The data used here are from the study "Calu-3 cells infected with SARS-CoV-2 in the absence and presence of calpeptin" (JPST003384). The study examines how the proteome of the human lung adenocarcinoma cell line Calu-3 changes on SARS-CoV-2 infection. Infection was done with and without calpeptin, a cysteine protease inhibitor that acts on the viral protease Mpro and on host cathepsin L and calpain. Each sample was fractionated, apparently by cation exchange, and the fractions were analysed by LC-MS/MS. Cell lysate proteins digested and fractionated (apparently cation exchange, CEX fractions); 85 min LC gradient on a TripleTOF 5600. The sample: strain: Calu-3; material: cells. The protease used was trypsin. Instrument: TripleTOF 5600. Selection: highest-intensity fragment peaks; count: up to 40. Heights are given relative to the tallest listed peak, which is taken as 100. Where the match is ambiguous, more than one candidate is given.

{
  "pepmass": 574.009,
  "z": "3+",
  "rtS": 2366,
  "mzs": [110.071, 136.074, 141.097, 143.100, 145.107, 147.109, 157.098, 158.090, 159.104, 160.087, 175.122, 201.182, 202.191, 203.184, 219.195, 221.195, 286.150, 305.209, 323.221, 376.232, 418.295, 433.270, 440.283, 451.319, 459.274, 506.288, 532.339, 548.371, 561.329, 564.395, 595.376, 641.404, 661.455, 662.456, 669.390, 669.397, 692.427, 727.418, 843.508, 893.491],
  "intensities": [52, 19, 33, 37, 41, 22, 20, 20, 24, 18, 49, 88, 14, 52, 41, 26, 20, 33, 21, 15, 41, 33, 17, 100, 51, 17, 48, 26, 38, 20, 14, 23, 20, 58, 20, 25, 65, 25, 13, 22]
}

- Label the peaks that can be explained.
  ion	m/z
b1	433.270
y1	451.319
b2	561.329
y2	564.395
y3	661.455

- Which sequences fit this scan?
  [+304.2054]-QQLQEQPLK[+304.2054]
Confidence: 99%

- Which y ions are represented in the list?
  y1, y2 and y3.

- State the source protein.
  Circadian clock protein PASD1 (PASD1, Q8IV76), residues 565 to 573.

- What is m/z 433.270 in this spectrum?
  The peak at m/z 433.270 is b1: the first residue (Q), charge 1+.